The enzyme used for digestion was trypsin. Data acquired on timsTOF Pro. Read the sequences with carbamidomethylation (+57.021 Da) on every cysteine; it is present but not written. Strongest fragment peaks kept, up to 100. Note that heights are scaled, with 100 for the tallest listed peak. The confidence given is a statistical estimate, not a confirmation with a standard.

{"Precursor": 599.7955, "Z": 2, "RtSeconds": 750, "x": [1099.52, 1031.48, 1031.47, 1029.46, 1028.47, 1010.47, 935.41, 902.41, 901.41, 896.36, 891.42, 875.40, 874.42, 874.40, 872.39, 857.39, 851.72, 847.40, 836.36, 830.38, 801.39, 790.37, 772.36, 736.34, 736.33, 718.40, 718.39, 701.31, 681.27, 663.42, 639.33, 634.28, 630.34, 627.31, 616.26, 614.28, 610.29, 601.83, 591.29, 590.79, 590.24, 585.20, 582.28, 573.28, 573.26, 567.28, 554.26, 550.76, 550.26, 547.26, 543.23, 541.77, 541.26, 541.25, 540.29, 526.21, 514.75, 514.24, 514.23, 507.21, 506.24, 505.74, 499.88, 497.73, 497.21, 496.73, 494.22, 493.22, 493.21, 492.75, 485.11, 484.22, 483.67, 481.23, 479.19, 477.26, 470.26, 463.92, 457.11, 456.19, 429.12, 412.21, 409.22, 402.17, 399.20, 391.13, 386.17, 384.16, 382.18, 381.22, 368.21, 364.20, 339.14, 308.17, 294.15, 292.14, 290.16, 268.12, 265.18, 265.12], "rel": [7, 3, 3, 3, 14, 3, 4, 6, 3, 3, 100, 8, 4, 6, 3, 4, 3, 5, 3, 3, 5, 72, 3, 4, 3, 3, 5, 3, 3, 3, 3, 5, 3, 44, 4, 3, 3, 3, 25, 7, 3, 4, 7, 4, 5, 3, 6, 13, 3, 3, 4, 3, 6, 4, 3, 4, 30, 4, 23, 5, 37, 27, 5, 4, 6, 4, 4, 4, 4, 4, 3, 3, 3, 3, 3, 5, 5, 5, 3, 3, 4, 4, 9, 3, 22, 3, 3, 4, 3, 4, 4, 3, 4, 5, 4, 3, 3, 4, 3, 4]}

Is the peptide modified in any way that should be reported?
No, none to report.

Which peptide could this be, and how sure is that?
VAHTYLDSHR
Confidence in the match: high, 99%

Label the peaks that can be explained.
{"265.12": "internal TY", "290.16": "b_3-H2O", "308.17": "b_3", "381.22": "a_4", "382.18": "y_3-NH3", "384.16": "internal HTY-H2O", "399.20": "y_3", "402.17": "internal HTY", "409.22": "b_4", "493.22": "internal TYLD", "497.21": "y_4-NH3", "505.74": "y_8-H2O++", "506.24": "y_8-NH3++", "514.24": "y_4", "514.75": "y_8++", "541.26": "y_9-H2O++", "550.26": "y_9++", "554.26": "b_5-H2O", "590.79": "parent-H2O++", "591.29": "parent-NH3++", "610.29": "y_5-NH3", "627.31": "y_5", "772.36": "y_6-H2O", "790.37": "y_6", "874.40": "y_7-NH3", "891.42": "y_7", "1010.47": "y_8-H2O", "1028.47": "y_8", "1099.52": "y_9"}

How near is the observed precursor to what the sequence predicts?
The error is -10.5 ppm relative to the theoretical m/z of 599.8018.

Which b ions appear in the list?
b3 and b4.